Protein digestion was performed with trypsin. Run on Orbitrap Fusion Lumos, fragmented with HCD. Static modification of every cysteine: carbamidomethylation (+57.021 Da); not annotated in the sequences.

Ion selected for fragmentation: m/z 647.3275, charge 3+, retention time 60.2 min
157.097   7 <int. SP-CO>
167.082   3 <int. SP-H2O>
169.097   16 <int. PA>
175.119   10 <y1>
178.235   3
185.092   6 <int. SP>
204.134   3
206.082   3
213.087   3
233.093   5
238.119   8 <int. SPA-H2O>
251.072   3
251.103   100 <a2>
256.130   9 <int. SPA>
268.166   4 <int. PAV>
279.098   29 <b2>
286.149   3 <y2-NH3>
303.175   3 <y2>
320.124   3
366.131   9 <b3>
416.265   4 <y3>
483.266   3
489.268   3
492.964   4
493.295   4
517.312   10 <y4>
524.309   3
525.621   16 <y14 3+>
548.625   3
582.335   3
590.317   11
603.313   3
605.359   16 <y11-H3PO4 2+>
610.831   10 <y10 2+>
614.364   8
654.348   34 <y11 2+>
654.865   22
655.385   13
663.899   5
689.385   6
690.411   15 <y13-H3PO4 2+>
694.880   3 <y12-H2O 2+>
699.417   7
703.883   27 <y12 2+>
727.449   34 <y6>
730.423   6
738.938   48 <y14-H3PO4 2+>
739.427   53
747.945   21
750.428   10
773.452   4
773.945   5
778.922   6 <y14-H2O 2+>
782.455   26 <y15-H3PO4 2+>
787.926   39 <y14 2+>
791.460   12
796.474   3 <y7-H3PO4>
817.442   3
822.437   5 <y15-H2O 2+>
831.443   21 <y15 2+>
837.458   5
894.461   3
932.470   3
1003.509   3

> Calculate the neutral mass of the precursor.
Neutral mass = 3 × (m/z − 1.00728) = 1938.961 Da.

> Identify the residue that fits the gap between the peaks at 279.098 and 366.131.
The interval measures 87.033 and matches serine (S), residue mass 87.032.

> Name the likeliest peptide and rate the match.
1. DYSPAVSGLRS[+79.9663]PITIQR - high, 98%
Probably co-isolated: MTDSFTEQADQVTADVGK (3+, m/z 648.29): 204.134 y2, 489.268 y5, 590.317 y6, 689.385 y7, 817.442 y8, 932.470 y9, 1003.509 y10